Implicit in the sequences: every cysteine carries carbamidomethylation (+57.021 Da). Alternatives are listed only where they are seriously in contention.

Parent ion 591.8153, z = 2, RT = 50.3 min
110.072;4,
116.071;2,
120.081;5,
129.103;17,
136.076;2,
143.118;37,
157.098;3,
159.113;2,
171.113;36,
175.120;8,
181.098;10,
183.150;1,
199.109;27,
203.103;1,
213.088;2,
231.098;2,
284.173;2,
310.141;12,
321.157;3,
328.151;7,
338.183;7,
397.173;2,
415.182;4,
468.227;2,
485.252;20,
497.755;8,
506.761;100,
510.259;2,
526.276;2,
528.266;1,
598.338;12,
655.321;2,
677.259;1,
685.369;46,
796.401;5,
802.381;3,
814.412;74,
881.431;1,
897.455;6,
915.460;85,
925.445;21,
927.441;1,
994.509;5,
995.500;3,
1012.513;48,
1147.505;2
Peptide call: GLPTESLFYR [near certain, 99%]
Chemical formula: C55H83N13O16
Monoisotopic mass: 1181.6081 Da
Matched intensity: 89%
Bond coverage: 8 of 9
Order taken from the database: G1-L2
Interpreted peaks:
110.072;4 (?),
116.071;2 (?),
120.081;5 (F immonium),
129.103;17 (?),
136.076;2 (Y immonium),
143.118;37 (a2),
157.098;3 (?),
159.113;2 (?),
171.113;36 (b2),
175.120;8 (y1),
181.098;10 (int(PT-H2O)),
183.150;1 (?),
199.109;27 (int(PT)),
203.103;1 (int(TE-CO)),
213.088;2 (int(TE-H2O)),
231.098;2 (int(TE)),
284.173;2 (?),
310.141;12 (int(PTE-H2O)),
321.157;3 (y2-NH3),
328.151;7 (int(PTE)),
338.183;7 (y2),
397.173;2 (?),
415.182;4 (int(PTES)),
468.227;2 (y3-NH3),
485.252;20 (y3),
497.755;8 (y8-H2O++),
506.761;100 (y8++),
510.259;2 (?),
526.276;2 (?),
528.266;1 (int(PTESL)),
598.338;12 (y4),
655.321;2 (?),
677.259;1 (?),
685.369;46 (y5),
796.401;5 (y6-H2O),
802.381;3 (?),
814.412;74 (y6),
881.431;1 (?),
897.455;6 (y7-H2O),
915.460;85 (y7),
925.445;21 (?),
927.441;1 (?),
994.509;5 (y8-H2O),
995.500;3 (?),
1012.513;48 (y8),
1147.505;2 (?)

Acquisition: The biological material was derived from Homo sapiens. Which fragmentation method? HCD.